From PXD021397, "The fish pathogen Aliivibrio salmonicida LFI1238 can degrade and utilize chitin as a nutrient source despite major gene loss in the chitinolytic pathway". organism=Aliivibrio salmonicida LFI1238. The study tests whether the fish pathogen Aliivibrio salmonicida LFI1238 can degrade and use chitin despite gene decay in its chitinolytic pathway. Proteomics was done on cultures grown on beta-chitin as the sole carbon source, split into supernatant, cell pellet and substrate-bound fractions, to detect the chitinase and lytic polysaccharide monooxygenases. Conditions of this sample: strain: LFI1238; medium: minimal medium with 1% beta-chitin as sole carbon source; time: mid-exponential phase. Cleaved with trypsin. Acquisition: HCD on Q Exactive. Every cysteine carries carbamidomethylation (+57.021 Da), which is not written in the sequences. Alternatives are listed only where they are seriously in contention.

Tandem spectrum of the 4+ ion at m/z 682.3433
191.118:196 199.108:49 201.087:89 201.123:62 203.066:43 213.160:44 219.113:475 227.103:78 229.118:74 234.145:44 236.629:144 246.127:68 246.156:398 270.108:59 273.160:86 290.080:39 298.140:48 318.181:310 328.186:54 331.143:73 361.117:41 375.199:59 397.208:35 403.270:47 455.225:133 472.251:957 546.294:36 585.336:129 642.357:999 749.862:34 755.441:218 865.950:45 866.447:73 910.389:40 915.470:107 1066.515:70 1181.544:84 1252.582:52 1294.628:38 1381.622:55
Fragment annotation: y2 (246.156) | y3 (375.199) | y4 (472.251) | y4^2+ (236.629) | y5 (585.336) | y6 (642.357) | y7 (755.441) | y8 (915.470) | b2 (219.113) | b3 (318.181) | b5 (546.294) | b15^2+ (749.862) | y4-NH3 (455.225) | a2 (191.118) | internal PE-CO (199.108) | internal AE (201.087) | internal ID-CO (201.123) | internal VI (213.160) | internal PE (227.103) | internal ID (229.118) | internal EC (290.080) | internal PEA (298.140) | internal VID (328.186) | internal CLG (331.143) | internal AEC (361.117) | internal GLPE (397.208)
Rank 1: FAVIDAESGAEHLTGLAECLGLPEAR
Chance of being right: 90%
Modified residues: only the fixed ones
Molecular formula: C118H188N32O40S
Precursor error: +2.2 ppm
Explained intensity: 86%
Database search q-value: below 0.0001
Source protein: Acetate kinase (ackA, B6EI59)
Residues: 17-42
Taxon: Aliivibrio salmonicida
Stretches of unproven order: F1-A2, I4-D5, A6-G15, L16-E18, A25-R26